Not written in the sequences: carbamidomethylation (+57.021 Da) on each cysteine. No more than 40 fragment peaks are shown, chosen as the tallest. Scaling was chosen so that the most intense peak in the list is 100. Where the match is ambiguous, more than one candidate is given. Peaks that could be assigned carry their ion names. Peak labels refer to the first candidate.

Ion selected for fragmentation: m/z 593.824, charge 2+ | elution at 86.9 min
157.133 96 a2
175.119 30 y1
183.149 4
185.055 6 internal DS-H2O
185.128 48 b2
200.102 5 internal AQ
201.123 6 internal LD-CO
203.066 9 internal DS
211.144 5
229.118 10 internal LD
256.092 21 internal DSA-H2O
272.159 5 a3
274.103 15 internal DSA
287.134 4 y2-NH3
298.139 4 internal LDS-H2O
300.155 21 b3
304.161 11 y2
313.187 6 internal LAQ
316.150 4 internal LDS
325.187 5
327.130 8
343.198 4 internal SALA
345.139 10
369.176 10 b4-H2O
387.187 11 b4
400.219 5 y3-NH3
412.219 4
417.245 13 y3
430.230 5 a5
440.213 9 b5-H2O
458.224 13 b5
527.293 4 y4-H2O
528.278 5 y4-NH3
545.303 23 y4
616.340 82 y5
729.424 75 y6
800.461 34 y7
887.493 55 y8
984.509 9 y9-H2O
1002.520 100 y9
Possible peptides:
1. ALDSALAQIER	firm
Mods: none; Molecular formula: C50H87N15O18; Theoretical neutral mass: 1185.6354 Da; Matched intensity: 95%; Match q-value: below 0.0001; Protein's organism: Ruegeria pomeroyi; Residues whose order the peaks leave open: A1-L2

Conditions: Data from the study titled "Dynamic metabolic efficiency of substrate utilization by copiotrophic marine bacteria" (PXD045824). The study covers Alteromonas macleodii and Ruegeria pomeroyi DSS-3. The enzyme used for digestion was trypsin. Instrument of acquisition: Orbitrap Fusion.